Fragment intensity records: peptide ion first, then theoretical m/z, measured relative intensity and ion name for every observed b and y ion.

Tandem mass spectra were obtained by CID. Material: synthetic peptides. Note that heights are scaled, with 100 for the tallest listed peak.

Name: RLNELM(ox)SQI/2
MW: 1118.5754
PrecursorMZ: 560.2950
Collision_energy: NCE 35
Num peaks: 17
257.143 1 b4++
260.160 5 y2
270.192 3 b2
313.685 1 b5++
347.193 26 y3
384.235 6 b3
387.202 32 b6++
430.718 25 b7++
494.748 96 b8++
513.278 18 b4
607.312 9 y5
626.362 37 b5
736.355 2 y6
773.397 100 b6
850.398 2 y7
860.429 14 b7
988.488 18 b8

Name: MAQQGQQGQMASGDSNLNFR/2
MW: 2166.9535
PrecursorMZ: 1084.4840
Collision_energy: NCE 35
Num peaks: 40
322.187 3 y2
331.143 2 b3
436.230 16 y3
459.202 4 b4
516.224 3 b5
549.314 11 y4
644.282 8 b6
663.357 12 y5
670.307 1 y12++
698.817 1 y13++
750.389 61 y6
772.341 15 b7
826.876 1 y15++
829.362 5 b8
855.387 6 y16++
865.416 11 y7
919.416 20 y17++
922.438 61 y8
957.421 20 b9
983.445 27 y18++
1009.470 100 y9
1018.964 6 y19++
1080.507 1 y10
1088.461 2 b10
1159.498 40 b11
1211.547 63 y11
1246.530 18 b12
1303.552 5 b13
1339.606 13 y12
1396.627 80 y13
1418.579 29 b14
1505.611 5 b15
1524.686 29 y14
1619.654 7 b16
1652.745 8 y15
1709.766 35 y16
1732.738 14 b17
1837.825 4 y17
1846.781 12 b18
1993.849 10 b19

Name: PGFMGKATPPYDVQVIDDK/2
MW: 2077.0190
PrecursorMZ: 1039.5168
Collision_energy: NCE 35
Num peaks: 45
302.150 2 b3
377.167 5 y3
433.190 3 b4
444.226 1 b9++
490.212 11 b5
490.251 11 y4
574.284 2 b11++
589.319 5 y5
596.298 1 y10++
618.307 21 b6
631.797 1 b12++
681.332 1 b13++
689.344 9 b7
695.348 1 y12++
717.378 4 y6
745.361 3 b14++
790.392 64 b8
794.895 3 b15++
794.914 3 y14++
816.446 24 y7
823.425 4 y15++
851.437 3 b16++
887.444 3 b9
908.951 9 b17++
931.473 6 y8
962.480 3 y17++
984.497 1 b10
990.990 2 y18++
1094.536 2 y9
1147.560 4 b11
1191.589 6 y10
1262.587 17 b12
1288.642 100 y11
1361.656 6 b13
1389.690 23 y12
1460.727 18 y13
1489.714 4 b14
1588.783 8 b15
1588.822 8 y14
1645.843 4 y15
1701.867 4 b16
1776.884 1 y16
1816.894 4 b17
1931.921 1 b18
1980.974 1 y18

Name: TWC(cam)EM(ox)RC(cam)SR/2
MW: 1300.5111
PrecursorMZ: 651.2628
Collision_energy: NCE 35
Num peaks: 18
262.151 5 y2
288.134 91 b2
363.163 34 y5++
422.182 29 y3
427.684 13 y6++
448.165 17 b3
507.699 90 y7++
564.207 100 b8++
577.208 65 b4
578.283 46 y4
600.739 36 y8++
725.318 25 y5
854.361 42 y6
880.344 28 b6
1014.391 26 y7
1040.375 23 b7
1127.407 30 b8
1200.471 6 y8

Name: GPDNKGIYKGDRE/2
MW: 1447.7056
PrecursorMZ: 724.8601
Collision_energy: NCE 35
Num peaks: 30
270.108 2 b3
304.162 17 y2
341.680 1 b7++
384.151 6 b4
384.188 6 y6++
419.188 2 y3
423.211 1 b8++
469.241 3 y8++
476.210 23 y4
512.246 10 b5
515.769 1 b10++
533.288 7 y9++
569.268 4 b6
573.283 2 b11++
590.309 97 y10++
604.305 17 y5
647.823 36 y11++
651.333 16 b12++
682.352 14 b7
696.349 5 y12++
767.368 43 y6
845.415 10 b8
880.452 16 y7
937.474 100 y8
973.510 11 b9
1030.532 1 b10
1065.569 10 y9
1145.559 20 b11
1179.612 3 y10
1294.639 3 y11

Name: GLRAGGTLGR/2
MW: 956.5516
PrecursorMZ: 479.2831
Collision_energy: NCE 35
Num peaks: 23
171.113 9 b2
175.119 20 y1
228.140 1 b5++
232.140 6 y2
252.150 1 y5++
307.174 1 b7++
316.180 1 y7++
327.214 28 b3
345.224 6 y3
392.227 1 b9++
394.230 12 y8++
398.251 5 b4
446.272 5 y4
450.772 9 y9++
455.272 5 b5
503.294 13 y5
512.294 4 b6
560.315 58 y6
613.342 21 b7
631.352 100 y7
726.426 30 b8
783.447 36 b9
787.453 1 y8

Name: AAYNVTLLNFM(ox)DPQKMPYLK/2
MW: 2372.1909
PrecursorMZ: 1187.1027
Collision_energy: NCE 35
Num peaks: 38
420.188 2 b4
423.260 3 y3
519.256 7 b5
520.313 52 y4
620.304 4 b6
651.353 16 y5
707.349 1 y11++
733.388 11 b7
764.370 2 y12++
779.448 6 y6
846.472 21 b8
877.454 10 y14++
907.507 2 y7
927.450 5 b16++
927.978 5 y15++
960.515 9 b9
977.512 7 y16++
1004.560 100 y8
1057.508 4 b18++
1107.583 12 b10
1114.050 3 b19++
1116.066 4 y18++
1119.587 12 y9
1151.584 6 y19++
1254.619 3 b11
1266.622 7 y10
1369.646 14 b12
1413.691 7 y11
1466.698 4 b13
1527.733 16 y12
1594.757 1 b14
1640.818 8 y13
1722.852 2 b15
1753.902 4 y14
1853.892 13 b16
1854.949 41 y15
1950.945 1 b17
1954.018 1 y16

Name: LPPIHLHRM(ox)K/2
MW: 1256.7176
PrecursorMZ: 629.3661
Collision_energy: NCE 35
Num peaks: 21
211.144 7 b2
279.674 1 b5++
294.148 6 y2
308.197 9 b3
336.216 2 b6++
421.281 14 b4
450.249 28 y3
524.298 72 y8++
556.313 46 b9++
558.340 43 b5
572.824 100 y9++
587.308 52 y4
671.424 24 b6
700.392 24 y5
808.483 15 b7
837.451 23 y6
950.535 16 y7
964.584 15 b8
1047.588 68 y8
1111.619 12 b9
1144.641 1 y9

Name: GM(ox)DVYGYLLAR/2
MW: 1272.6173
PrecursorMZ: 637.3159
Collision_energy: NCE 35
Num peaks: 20
205.064 4 b2
246.156 14 y2
318.197 1 y5++
320.091 19 b3
359.240 14 y3
419.159 33 b4
428.240 1 y7++
472.324 20 y4
477.774 1 y8++
535.287 1 y9++
582.223 23 b5
635.388 1 y5
692.409 51 y6
802.308 12 b7
855.472 100 y7
915.392 11 b8
954.541 8 y8
1028.476 16 b9
1069.568 21 y9
1099.513 6 b10

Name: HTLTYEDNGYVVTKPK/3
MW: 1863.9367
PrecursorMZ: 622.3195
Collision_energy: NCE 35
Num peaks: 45
227.126 3 b4++
237.158 1 y4++
239.114 12 b2
244.166 15 y2
286.692 2 y5++
308.658 1 b5++
336.226 10 y6++
352.198 2 b3
372.261 7 y3
373.179 2 b6++
417.758 9 y7++
446.269 10 y8++
453.246 5 b4
473.308 39 y4
503.290 73 y9++
516.225 37 b9++
560.803 17 y10++
572.377 100 y5
616.309 73 b5
625.325 1 y11++
647.291 8 b11++
671.445 93 y6
696.825 2 b12++
706.856 5 y12++
745.352 14 b6
747.349 7 b13++
757.380 17 y13++
811.396 5 b14++
813.922 67 y14++
834.508 16 y7
859.923 6 b15++
860.378 34 b7
864.446 55 y15++
891.530 11 y8
974.421 5 b8
1005.573 3 y9
1031.443 31 b9
1120.600 2 y10
1194.506 12 b10
1249.642 1 y11
1293.575 4 b11
1392.643 2 b12
1412.706 1 y12
1493.691 2 b13
1513.753 1 y13

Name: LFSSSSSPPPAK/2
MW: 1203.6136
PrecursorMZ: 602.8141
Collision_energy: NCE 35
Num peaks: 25
218.150 1 y2
261.160 24 b2
298.674 1 y6++
315.203 5 y3
342.190 1 y7++
348.192 9 b3
412.255 10 y4
429.222 1 y9++
435.224 3 b4
472.738 6 y10++
509.308 60 y5
522.256 6 b5
546.272 8 y11++
596.340 21 y6
609.288 2 b6
683.372 25 y7
696.320 17 b7
770.404 17 y8
793.373 3 b8
857.436 17 y9
890.425 5 b9
944.468 100 y10
987.478 1 b10
1058.515 14 b11
1091.537 2 y11

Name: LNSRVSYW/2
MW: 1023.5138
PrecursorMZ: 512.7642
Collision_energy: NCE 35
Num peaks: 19
205.097 40 y1
228.134 9 b2
236.137 1 b4++
285.672 1 b5++
315.166 1 b3
329.188 1 b6++
368.160 30 y2
399.201 1 y6++
410.719 2 b7++
455.193 5 y3
456.222 2 y7++
471.267 10 b4
554.261 6 y4
570.336 16 b5
657.368 30 b6
710.362 3 y5
797.394 27 y6
820.431 100 b7
911.437 5 y7

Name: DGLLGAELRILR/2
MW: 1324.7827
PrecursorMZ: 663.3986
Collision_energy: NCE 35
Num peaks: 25
286.140 2 b3
288.203 1 y2
399.224 1 b4
400.261 1 y6++
401.287 2 y3
435.780 1 y7++
456.245 1 b5
463.259 1 b9++
464.290 2 y8++
519.801 1 b10++
520.832 1 y9++
527.282 1 b6
557.388 1 y4
577.374 1 y10++
605.885 100 y11++
656.325 1 b7
670.472 2 y5
769.409 1 b8
799.515 1 y6
870.552 1 y7
925.510 2 b9
927.573 2 y8
1038.594 1 b10
1040.657 1 y9
1151.678 6 b11

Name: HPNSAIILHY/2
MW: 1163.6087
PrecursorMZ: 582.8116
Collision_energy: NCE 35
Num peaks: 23
182.081 14 y1
235.119 27 b2
254.119 2 b5++
319.140 22 y2
349.162 1 b3
365.218 2 y6++
367.203 3 b7++
423.745 4 b8++
432.224 10 y3
436.194 4 b4
492.275 100 b9++
507.231 3 b5
514.282 62 y9++
545.308 8 y4
620.315 4 b6
658.392 5 y5
729.429 1 y6
733.399 12 b7
816.461 8 y7
846.483 38 b8
930.504 32 y8
983.542 15 b9
1027.557 12 y9